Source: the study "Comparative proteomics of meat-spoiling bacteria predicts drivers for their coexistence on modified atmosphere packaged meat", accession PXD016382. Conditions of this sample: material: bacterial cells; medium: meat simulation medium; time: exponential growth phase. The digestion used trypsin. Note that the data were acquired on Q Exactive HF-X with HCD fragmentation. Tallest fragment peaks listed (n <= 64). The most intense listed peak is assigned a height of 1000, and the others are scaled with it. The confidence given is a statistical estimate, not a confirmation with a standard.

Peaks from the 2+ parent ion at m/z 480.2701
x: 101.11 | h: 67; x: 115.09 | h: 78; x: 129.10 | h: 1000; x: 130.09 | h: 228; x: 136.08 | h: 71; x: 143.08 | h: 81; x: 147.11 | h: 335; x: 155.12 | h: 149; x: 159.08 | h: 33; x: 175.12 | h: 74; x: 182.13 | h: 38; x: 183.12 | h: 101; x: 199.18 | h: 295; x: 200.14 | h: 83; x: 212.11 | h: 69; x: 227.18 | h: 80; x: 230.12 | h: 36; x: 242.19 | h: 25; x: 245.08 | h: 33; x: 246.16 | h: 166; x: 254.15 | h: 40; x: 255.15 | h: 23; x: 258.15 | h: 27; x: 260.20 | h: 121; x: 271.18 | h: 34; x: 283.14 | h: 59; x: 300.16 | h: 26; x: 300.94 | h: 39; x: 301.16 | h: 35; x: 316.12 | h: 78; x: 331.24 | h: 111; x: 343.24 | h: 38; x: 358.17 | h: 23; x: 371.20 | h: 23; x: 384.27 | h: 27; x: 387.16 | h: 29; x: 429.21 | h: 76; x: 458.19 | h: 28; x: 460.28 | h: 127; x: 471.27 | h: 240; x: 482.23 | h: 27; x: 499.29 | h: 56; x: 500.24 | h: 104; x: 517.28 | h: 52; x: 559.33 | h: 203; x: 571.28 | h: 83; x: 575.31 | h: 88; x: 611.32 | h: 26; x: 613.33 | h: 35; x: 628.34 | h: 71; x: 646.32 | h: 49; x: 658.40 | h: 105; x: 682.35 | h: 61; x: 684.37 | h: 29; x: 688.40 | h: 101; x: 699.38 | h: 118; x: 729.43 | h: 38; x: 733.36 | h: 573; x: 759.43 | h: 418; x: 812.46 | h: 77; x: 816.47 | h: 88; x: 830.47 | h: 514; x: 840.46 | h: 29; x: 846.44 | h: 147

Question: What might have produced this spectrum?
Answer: ILSENVER [98%]

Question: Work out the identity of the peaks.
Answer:
175.12 y1
199.18 a2
227.18 b2
517.28 y4
646.32 y5
733.36 y6
846.44 y7

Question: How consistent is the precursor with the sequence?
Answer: From the calculated m/z, 480.2615, an error of +18.0 ppm follows.